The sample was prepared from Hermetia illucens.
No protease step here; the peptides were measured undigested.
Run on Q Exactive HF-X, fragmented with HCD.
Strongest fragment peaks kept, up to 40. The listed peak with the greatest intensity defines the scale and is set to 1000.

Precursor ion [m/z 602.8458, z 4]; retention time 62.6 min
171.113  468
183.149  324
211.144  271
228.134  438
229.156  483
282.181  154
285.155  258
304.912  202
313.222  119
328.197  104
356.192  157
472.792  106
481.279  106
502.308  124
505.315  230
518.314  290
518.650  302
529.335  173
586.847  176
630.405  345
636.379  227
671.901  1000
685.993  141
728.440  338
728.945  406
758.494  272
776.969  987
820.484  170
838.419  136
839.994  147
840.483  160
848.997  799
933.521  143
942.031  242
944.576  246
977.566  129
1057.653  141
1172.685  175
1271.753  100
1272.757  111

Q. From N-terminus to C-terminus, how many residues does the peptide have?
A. 22 amino acid residues.

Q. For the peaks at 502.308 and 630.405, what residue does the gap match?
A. That is a gap of 128.097, so it matches lysine (K) (residue mass 128.095).

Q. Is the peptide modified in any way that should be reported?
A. Modifications to report: none.

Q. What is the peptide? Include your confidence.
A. GLGLNAWGSPLAVDLWKKKRAQ
Confidence in the match: almost certain

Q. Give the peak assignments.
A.
* 171.11 = b2
* 183.15 = int(PL-CO)
* 211.14 = int(PL)
* 228.13 = b3
* 282.18 = int(PLA)
* 285.16 = int(GLN)
* 356.19 = int(GLNA)
* 472.79 = y7²⁺
* 502.31 = y4
* 518.31 = y13³⁺
* 518.65 = y13³⁺ iso1
* 529.34 = y8²⁺
* 586.85 = y9²⁺
* 630.41 = y5
* 636.38 = y10²⁺
* 671.90 = y11²⁺
* 728.44 = y12²⁺
* 728.95 = y12²⁺ iso1
* 758.49 = y6
* 776.97 = y13²⁺
* 820.48 = y14²⁺
* 838.42 = b9-H2O
* 839.99 = y15-H2O²⁺
* 840.48 = y15-NH3²⁺
* 849.00 = y15²⁺
* 933.52 = y16-NH3²⁺
* 942.03 = y16²⁺
* 944.58 = y7
* 977.57 = y17²⁺
* 1057.65 = y8
* 1172.69 = y9
* 1271.75 = y10
* 1272.76 = y10 iso1

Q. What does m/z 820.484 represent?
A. The ion y14²⁺ gives the peak at m/z 820.484; it corresponds to the last 14 residues (SPLAVDLWKKKRAQ), charge 2+.

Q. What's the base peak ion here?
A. m/z 671.901 is y11²⁺: the last 11 residues (AVDLWKKKRAQ), charge 2+.

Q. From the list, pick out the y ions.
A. y4, y5, y6, y7, y8, y9, y10, y11, y12, y13, y14, y15, y16 and y17.